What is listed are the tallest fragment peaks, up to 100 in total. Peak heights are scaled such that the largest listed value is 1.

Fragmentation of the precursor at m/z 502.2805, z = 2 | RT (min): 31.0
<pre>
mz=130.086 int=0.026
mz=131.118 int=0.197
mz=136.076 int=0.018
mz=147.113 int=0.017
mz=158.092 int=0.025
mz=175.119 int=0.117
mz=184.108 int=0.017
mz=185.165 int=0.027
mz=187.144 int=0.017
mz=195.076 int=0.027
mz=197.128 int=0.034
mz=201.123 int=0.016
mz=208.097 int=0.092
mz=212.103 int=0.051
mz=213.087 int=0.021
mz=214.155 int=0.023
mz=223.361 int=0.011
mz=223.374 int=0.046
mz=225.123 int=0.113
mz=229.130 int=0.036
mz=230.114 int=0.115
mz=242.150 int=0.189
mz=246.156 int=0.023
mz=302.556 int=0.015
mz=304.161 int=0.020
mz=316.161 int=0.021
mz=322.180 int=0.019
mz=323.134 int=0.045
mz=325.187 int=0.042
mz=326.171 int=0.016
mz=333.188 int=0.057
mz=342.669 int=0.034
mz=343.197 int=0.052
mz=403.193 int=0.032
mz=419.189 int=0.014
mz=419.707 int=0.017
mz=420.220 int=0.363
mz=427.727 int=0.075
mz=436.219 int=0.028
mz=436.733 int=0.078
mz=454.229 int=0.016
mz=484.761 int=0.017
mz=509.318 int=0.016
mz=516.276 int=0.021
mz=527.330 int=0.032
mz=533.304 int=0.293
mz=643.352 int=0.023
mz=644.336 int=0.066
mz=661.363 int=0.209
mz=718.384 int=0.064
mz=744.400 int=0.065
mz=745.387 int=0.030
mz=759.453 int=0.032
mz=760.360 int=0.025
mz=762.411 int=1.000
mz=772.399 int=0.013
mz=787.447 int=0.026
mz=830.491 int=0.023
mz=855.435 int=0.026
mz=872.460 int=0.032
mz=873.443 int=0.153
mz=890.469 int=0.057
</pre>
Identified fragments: y1 +R 175.12 | y2 +A 246.16 | y3 +S 333.19 | y4 +S 420.22 | y5 +I 533.30 | y6 +Q 661.36 | y7 +T 762.41 | y8 +Q 890.47 | b2 +LQ 242.15 | b3 +T 343.20 | y1-NH3 158.09 | y2-NH3 229.13 | y3-NH3 316.16 | y4-NH3 403.19 | y5-NH3 516.28 | y6-H2O 643.35 | y6-NH3 644.34 | y6-H2O++ 322.18 | y7-H2O 744.40 | y7-NH3 745.39 | y8-H2O 872.46 | y8-NH3 873.44 | y8-H2O++ 436.73 | b2-NH3 225.12 | b3-H2O 325.19 | b3-NH3 326.17 | b4-NH3 454.23 | a2 214.16 | int(IS) 201.12 | int(QT-H2O) 212.10 | int(QT) 230.11
Leading candidate: LQTQISSAR (firm, 99%)
Monoisotopic mass: 1002.5458 Da; Precursor mass error: +0.6 ppm; Matched intensity: 76%; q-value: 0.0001; Protein: magnesium chelatase (KK1_041727, A0A151R3L3)

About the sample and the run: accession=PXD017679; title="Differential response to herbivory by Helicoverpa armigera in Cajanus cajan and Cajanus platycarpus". Organism: Cajanus cajan. Sample details: material: leaf. The protease used was trypsin. Measurements were performed with Q Exactive HF as the instrument.